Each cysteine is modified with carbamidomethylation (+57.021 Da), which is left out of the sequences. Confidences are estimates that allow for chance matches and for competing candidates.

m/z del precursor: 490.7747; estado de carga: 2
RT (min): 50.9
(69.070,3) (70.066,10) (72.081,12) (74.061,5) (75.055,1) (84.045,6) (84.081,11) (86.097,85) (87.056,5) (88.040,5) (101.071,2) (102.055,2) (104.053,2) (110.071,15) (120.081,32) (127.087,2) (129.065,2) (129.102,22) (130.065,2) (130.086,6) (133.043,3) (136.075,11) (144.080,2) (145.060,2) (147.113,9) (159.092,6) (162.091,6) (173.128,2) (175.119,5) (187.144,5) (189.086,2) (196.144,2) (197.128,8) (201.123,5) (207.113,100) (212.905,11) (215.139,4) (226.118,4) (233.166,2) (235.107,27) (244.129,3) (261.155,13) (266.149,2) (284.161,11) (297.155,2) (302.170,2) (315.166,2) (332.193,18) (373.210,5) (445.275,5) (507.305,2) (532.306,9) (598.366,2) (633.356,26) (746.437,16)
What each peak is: y1 (147.113); y2 (261.155); y3 (332.193); y4 (445.275); y5 (532.306); y6 (633.356); y7 (746.437); b2 (235.107); y1-H2O (129.102); y1-NH3 (130.086); y2-NH3 (244.129); y3-NH3 (315.166); a2 (207.113); int(SI-CO) (173.128); int(IT-CO) (187.144); int(TS) (189.086); int(IT-H2O) (197.128); int(SI) (201.123); int(IT) (215.139); int(ITS-H2O) (284.161); int(ITS) (302.170); int(TSIA) (373.210); immonium T (74.061); immonium K-NH3 (84.081); immonium L/I (86.097); immonium N (87.056); immonium F (120.081)
Peptide call: SFITSIANK (high)
Elemental formula: C44H73N11O14; Calculated mass: 979.5338 Da; Error: +1.0 ppm; Species: Dreissena polymorpha

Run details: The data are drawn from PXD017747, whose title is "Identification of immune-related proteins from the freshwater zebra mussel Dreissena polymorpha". Biological source: Dreissena polymorpha. Protein cleavage by trypsin. Instrument: Q Exactive HF.